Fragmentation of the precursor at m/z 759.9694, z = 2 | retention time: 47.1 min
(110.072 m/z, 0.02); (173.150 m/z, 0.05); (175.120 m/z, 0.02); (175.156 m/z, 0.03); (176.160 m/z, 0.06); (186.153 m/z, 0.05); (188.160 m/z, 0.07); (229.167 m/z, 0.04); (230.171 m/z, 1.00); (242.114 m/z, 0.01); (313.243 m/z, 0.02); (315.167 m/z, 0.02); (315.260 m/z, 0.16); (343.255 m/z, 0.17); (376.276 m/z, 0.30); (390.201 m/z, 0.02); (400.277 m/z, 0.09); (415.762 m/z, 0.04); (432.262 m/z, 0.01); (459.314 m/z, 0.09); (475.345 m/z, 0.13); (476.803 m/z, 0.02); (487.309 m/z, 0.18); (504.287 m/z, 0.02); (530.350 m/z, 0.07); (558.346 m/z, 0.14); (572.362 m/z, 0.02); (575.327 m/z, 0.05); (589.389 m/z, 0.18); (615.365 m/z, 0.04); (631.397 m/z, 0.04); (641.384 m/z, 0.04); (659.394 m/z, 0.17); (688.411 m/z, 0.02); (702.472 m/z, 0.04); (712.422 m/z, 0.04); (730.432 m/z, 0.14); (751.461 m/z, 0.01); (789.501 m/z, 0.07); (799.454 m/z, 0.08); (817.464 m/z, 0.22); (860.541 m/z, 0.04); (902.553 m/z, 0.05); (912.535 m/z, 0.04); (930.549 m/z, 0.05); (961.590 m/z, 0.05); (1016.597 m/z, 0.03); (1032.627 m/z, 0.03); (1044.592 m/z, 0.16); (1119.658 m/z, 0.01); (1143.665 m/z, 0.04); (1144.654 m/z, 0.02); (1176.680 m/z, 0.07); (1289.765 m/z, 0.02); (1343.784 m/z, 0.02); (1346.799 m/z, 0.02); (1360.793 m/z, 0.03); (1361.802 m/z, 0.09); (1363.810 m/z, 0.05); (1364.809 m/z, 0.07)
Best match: (+229.16)-LGSATASINVK(+229.16)
Confidence in the match: 0.99
Molecular formula: C61[13C]8H121N15[15N]2O20
Monoisotopic mass: 1517.9183 Da
Backbone bonds with an ion: 10 of 10
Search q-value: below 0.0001
Assignments: 376.276 is y1, 475.345 is y2, 589.389 is y3, 702.472 is y4, 789.501 is y5, 860.541 is y6, 961.590 is y7, 1032.627 is y8, 1119.658 is y9, 1176.680 is y10, 343.255 is b1, 400.277 is b2, 487.309 is b3, 558.346 is b4, 659.394 is b5, 730.432 is b6, 817.464 is b7, 930.549 is b8, 1044.592 is b9, 1143.665 is b10, 572.362 is y3-NH3, 641.384 is b5-H2O, 712.422 is b6-H2O, 799.454 is b7-H2O, 912.535 is b8-H2O, 315.260 is a1, 459.314 is a3, 530.350 is a4, 631.397 is a5, 902.553 is a8, 1016.597 is a9, 751.461 is precursor-NH3++, 315.167 is int(SIN), 230.171 is cleaved tag

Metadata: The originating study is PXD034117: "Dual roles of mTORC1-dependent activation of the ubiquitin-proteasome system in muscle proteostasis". The sample was obtained from Mus musculus. Recorded for this sample: material: skeletal muscle. Cleaved with trypsin. The instrument in this experiment was Q Exactive HF.